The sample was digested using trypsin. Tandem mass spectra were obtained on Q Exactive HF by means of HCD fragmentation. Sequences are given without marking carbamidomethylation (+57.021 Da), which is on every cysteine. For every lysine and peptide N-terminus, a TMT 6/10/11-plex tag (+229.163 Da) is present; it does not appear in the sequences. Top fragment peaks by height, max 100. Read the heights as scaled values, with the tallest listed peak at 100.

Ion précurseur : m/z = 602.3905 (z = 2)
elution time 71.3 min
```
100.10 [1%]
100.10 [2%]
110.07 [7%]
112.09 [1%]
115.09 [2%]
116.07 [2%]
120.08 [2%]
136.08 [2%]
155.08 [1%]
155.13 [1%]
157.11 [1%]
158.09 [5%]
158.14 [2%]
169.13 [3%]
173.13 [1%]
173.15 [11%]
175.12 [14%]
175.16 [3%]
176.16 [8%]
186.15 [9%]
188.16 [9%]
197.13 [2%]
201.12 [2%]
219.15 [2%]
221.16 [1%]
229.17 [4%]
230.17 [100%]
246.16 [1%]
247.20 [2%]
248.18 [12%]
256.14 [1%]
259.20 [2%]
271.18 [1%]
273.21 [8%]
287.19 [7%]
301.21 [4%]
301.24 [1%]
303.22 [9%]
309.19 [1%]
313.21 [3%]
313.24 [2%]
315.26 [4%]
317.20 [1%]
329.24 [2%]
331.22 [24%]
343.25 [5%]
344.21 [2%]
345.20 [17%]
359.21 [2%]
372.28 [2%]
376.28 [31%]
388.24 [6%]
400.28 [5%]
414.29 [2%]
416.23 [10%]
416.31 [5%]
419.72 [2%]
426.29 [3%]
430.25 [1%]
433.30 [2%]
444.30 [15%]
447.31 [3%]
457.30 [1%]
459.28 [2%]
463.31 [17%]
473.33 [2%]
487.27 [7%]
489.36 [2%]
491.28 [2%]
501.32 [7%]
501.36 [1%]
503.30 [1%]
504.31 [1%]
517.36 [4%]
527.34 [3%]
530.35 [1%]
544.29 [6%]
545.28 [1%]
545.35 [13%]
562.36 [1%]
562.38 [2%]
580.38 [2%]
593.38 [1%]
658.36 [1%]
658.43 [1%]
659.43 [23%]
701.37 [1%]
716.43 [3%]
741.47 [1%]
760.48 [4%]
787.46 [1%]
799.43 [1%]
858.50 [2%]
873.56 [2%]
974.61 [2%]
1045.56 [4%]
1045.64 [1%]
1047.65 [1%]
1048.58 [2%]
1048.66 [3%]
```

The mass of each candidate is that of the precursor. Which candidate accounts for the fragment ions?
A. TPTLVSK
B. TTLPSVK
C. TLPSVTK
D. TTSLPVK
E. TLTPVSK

Answer E: TLTPVSK.

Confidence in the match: high
Ions assigned: {"230.17": "tag ion", "303.22": "a1", "331.22": "b1", "376.28": "y1", "416.31": "a2", "426.29": "b2-H2O", "444.30": "b2", "463.31": "y2", "517.36": "a3", "527.34": "b3-H2O", "545.35": "b3", "562.38": "y3", "593.38": "precursor-H2O 2+", "659.43": "y4", "741.47": "b5", "760.48": "y5", "873.56": "y6"}